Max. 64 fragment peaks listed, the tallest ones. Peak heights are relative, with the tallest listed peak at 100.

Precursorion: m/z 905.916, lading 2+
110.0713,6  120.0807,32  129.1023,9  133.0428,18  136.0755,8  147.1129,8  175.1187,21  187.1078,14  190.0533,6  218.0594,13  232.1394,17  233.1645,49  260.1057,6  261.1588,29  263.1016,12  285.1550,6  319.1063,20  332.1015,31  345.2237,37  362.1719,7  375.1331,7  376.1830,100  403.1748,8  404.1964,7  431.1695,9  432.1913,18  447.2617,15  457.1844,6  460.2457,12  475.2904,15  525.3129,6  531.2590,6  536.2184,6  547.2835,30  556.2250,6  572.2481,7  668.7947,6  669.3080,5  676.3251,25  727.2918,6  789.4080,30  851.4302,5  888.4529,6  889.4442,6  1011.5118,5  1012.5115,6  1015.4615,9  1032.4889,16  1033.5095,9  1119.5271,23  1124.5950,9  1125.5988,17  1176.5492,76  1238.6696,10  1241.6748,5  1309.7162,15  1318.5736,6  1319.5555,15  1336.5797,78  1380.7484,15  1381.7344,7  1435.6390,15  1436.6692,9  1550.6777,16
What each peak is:
| m/z | ion |
|---|---|
| 175.1187 | y1 |
| 232.1394 | y2 |
| 345.2237 | y3 |
| 460.2457 | y4 |
| 547.2835 | y5 |
| 676.3251 | y6 |
| 789.4080 | y7 |
| 1032.4889 | y9 |
| 1119.5271 | y10 |
| 1176.5492 | y11 |
| 1336.5797 | y12 |
| 668.7947 | y12^2 |
| 1435.6390 | y13 |
| 1550.6777 | y14 |
| 261.1588 | b2 |
| 376.1830 | b3 |
| 1015.4615 | y9-NH3 |
| 1318.5736 | y12-H2O |
| 1319.5555 | y12-NH3 |
| 233.1645 | a2 |
| 218.0594 | internal-C[+57.0215]G |
| 260.1057 | internal-VC[+57.0215] |
| 263.1016 | internal-FD |
| 362.1719 | internal-FDV |
| 375.1331 | internal-DVC[+57.0215] |
| 120.0807 | Imm-F |
| 133.0428 | Imm-C(cam) |
Candidate sequences: {"LFDVC[+57.0215]GSQDLESDLGR": 0.99}
Elemental formula: C75H119N21O29S
Explained intensity: 67%
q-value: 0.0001
Taxon: Mus musculus
Neutral mass: 1809.817 Da

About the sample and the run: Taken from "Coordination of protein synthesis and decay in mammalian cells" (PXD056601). The sample analysed here came from Mus musculus. Protein cleavage by trypsin. Instrument = Orbitrap Exploris 480; fragmentation = HCD.